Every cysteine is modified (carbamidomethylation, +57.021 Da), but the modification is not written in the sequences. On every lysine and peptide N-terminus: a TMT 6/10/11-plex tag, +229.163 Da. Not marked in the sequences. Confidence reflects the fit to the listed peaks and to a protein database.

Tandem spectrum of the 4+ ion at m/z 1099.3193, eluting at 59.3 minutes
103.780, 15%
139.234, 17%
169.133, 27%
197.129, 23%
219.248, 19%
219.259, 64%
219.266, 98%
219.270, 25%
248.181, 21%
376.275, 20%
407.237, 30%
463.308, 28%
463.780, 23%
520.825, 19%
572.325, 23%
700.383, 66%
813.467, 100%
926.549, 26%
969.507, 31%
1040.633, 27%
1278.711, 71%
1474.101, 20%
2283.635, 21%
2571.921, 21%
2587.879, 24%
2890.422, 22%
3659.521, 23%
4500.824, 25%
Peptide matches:
* EGGVQLLLTIVDTPGFGDAVDNSNCWQPVIDYIDSK (confidence 0.60)
Precursor neutral mass: 4393.248 Da
Peak identities: y_1 = 376.275; y_2 = 463.308; b_4 = 572.325; b_5 = 700.383; b_6 = 813.467; b_7 = 926.549; y_6 = 969.507; y_9 = 1278.711

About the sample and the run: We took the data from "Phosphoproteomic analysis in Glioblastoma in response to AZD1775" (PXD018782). The origin of the sample is Homo sapiens. Proteolysis: trypsin. Precursors were fragmented using HCD.